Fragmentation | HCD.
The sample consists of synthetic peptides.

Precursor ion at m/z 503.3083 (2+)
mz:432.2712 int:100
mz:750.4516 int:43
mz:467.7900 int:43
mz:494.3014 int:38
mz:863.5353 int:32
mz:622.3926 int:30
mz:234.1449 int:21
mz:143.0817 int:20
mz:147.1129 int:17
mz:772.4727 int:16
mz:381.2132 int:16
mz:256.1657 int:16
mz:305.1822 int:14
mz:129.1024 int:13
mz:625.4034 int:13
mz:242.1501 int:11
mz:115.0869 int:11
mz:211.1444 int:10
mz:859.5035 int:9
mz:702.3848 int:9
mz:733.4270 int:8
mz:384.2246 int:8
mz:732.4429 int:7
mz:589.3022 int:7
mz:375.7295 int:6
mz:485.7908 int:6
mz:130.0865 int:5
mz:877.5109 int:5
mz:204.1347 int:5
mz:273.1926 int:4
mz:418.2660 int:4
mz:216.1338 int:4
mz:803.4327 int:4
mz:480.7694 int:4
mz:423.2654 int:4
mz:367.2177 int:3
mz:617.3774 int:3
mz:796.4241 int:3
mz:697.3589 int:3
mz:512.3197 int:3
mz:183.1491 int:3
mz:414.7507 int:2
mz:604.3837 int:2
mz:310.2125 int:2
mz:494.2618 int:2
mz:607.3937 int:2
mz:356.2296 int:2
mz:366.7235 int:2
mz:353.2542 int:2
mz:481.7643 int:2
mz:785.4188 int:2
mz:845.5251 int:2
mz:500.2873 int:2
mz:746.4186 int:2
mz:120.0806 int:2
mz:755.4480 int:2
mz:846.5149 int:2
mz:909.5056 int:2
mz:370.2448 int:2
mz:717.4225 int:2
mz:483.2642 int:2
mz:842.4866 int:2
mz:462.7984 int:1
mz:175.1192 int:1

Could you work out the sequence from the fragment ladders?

The precursor at m/z 503.3083 with charge 2+ has a neutral mass of 1004.602 Da.

y series, C-terminal residue first, counted from water plus a proton (19.018):
y1 147.1129: +128.0951 = K
y2 234.1449: +87.0320 = S
y3 381.2132: +147.0683 = F
y4 494.3014: +113.0882 = L/I
y5 622.3926: +128.0912 = K
y6 750.4516: +128.0590 = Q
y7 863.5353: +113.0837 = L/I
Delta mass, final y ion to intact peptide (MH+): 142.07 = a mass that would fit A + A

In the b series, reading runs from the N-terminus and begins at a proton (1.007):
b2 143.0817: +142.0744 = a mass that would fit A + A
b3 256.1657: +113.0840 = L/I
b4 384.2246: +128.0589 = Q
b5 512.3197: +128.0951 = K
b6 625.4034: +113.0837 = L/I
b7 772.4727: +147.0693 = F
b8 859.5035: +87.0308 = S
End of the b ladder to MH+ - H2O: 128.10 = K

Sequence with mass gaps: (142.0744 Da)LQKLFSK. Read L as L or I.

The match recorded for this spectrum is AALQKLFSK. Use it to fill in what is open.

142.0744 = AA (calculated 142.074)
Whole peptide: calculated 1004.602 Da, measured 1004.602.

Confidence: near certain
Assigned peaks:
115.0869: a2
120.0806: F immonium
129.1024: y1-H2O
130.0865: y1-NH3
143.0817: b2
147.1129: y1
216.1338: y2-H2O
234.1449: y2
242.1501: int LQ
256.1657: b3
356.2296: a4
366.7235: y6-H2O(2+)
367.2177: y6-NH3(2+)
370.2448: int LQK
375.7295: y6(2+)
381.2132: y3
384.2246: b4
423.2654: y7-H2O(2+)
432.2712: y7(2+)
467.7900: y8(2+)
494.3014: y4
512.3197: b5
604.3837: y5-H2O
607.3937: b6-H2O
622.3926: y5
625.4034: b6
732.4429: y6-H2O
733.4270: y6-NH3
750.4516: y6
755.4480: b7-NH3
772.4727: b7
845.5251: y7-H2O
846.5149: y7-NH3
859.5035: b8
863.5353: y7